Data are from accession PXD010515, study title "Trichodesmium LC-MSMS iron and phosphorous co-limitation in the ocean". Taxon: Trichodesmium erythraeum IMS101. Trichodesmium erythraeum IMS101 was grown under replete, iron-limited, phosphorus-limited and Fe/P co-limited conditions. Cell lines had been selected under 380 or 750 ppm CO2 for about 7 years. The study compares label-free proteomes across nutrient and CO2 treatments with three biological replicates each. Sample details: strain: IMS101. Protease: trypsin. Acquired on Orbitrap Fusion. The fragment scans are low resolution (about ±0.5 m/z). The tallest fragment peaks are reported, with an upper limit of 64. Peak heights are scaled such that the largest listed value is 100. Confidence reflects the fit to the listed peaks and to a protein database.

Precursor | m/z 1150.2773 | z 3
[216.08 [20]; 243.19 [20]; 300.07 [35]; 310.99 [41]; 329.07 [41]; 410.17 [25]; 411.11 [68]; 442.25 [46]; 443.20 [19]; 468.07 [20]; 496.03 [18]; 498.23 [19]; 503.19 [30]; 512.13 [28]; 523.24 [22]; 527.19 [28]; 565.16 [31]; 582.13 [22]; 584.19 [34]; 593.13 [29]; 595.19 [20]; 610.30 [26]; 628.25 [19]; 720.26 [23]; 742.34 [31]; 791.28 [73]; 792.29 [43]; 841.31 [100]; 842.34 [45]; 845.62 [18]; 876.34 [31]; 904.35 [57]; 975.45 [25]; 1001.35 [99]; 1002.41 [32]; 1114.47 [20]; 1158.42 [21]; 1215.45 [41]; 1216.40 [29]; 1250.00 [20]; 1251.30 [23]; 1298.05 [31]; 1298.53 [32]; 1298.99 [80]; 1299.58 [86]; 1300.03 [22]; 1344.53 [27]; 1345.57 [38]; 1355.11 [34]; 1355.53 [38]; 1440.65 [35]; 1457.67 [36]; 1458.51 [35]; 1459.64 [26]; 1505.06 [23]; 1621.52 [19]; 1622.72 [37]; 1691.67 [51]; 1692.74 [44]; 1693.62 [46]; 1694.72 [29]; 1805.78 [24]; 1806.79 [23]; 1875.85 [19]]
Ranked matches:
#1 LSQLEGIIPALETAHAIAYLETLC[+57.0215]PQLSGSPR 0.90
PTMs: carbamidomethylation on C24 | Molecular formula: C153H250N40O48S | Monoisotopic mass: 3447.8072 Da | Mass error: +0.8 ppm | Bonds covered: 15 of 31 | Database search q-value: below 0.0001 | Organism: Trichodesmium erythraeum | Precursor neutral mass: 3447.810 Da
Annotation: 841.31 (y8), 1001.35 (y9), 1691.67 (y15), 442.25 (b4), 842.34 (y8 13C), 1692.74 (y15 13C), 329.07 (b3), 1215.45 (y11), 1457.67 (y13), 1458.51 (y13 13C), 1440.65 (y13-17), 1355.11 (y25^2), 1002.41 (y9 13C), 1298.53 (y24^2), 503.19 (y5), 1216.40 (y11 13C), 1344.53 (y12), 610.30 (b6-18), 1114.47 (y10), 1250.00 (y23^2), 1875.85 (y17), 628.25 (b6)